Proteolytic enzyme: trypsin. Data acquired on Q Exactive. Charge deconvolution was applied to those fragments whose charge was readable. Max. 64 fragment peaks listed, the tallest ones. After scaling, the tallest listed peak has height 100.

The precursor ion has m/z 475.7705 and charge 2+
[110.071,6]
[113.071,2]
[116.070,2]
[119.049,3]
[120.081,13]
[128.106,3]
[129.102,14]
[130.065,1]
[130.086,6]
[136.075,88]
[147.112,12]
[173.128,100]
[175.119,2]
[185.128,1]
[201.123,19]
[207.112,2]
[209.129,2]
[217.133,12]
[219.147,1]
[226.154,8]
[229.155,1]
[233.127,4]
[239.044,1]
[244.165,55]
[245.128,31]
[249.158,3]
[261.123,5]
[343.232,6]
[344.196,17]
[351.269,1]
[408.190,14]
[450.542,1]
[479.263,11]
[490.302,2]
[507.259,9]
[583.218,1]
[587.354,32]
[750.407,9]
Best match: SLYPFVPK (99%)
PTMs: none | Chemical formula: C48H71N9O11 | Monoisotopic mass: 949.5273 Da | Stretches of unproven order: S1-L2
Fragment assignments:
y1 147.112
y2 244.165
y3 343.232
y4 490.302
y5 587.354
b2 201.123
y1-H2O 129.102
y1-NH3 130.086
y2-H2O 226.154
a2 173.128
int. PF-CO 217.133
int. YP-CO 233.127
int. PF 245.128
int. YP 261.123
int. PFV 344.196
int. YPF 408.190
int. YPFV 507.259
immonium F 120.081
immonium Y 136.075